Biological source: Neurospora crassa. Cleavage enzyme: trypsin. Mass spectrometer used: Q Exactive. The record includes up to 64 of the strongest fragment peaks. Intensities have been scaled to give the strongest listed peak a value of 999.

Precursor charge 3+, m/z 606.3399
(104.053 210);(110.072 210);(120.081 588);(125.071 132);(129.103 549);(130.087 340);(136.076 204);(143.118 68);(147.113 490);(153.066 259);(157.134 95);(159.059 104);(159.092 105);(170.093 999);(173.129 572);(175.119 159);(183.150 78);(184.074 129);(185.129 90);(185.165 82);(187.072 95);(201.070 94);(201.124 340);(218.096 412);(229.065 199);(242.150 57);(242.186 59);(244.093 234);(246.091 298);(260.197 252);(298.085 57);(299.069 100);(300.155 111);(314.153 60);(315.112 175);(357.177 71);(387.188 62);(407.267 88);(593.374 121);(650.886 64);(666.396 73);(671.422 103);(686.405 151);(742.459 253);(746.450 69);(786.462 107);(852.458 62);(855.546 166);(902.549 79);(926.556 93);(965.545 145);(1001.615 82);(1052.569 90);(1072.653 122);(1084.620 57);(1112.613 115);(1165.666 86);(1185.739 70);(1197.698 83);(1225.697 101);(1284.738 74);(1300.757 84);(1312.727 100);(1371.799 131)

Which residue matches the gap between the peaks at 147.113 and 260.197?
With a residue mass of 113.084, leucine or isoleucine (L/I) matches the gap of 113.084.

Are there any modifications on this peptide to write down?
No reportable modification.

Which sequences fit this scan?
1. NMSIADLAVRPELFLK | 0.99

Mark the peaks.
m/z 104.053: immonium M
m/z 120.081: immonium F
m/z 129.103: y1-H2O
m/z 130.087: y1-NH3
m/z 147.113: y1
m/z 218.096: a2
m/z 229.065: b2-NH3
m/z 242.186: y2-H2O
m/z 246.091: b2
m/z 260.197: y2
m/z 300.155: int. IAD
m/z 315.112: b3-H2O
m/z 387.188: int. SIAD
m/z 407.267: y3
m/z 593.374: y10(2+)
m/z 650.886: y11(2+)
m/z 686.405: y12(2+)
m/z 746.450: y6
m/z 786.462: y14(2+)
m/z 902.549: y7
m/z 1001.615: y8
m/z 1072.653: y9
m/z 1185.739: y10
m/z 1300.757: y11
m/z 1371.799: y12

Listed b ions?
b2.

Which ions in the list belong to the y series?
y1, y2, y3, y6, y7, y8, y9, y10, y11, y12 and y14.

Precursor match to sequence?
m/z calculated: 606.3378. Resulting error: +3.4 ppm.

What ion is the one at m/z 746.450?
Peak m/z 746.450 -> y6: the last 6 residues (PELFLK), charge 1+.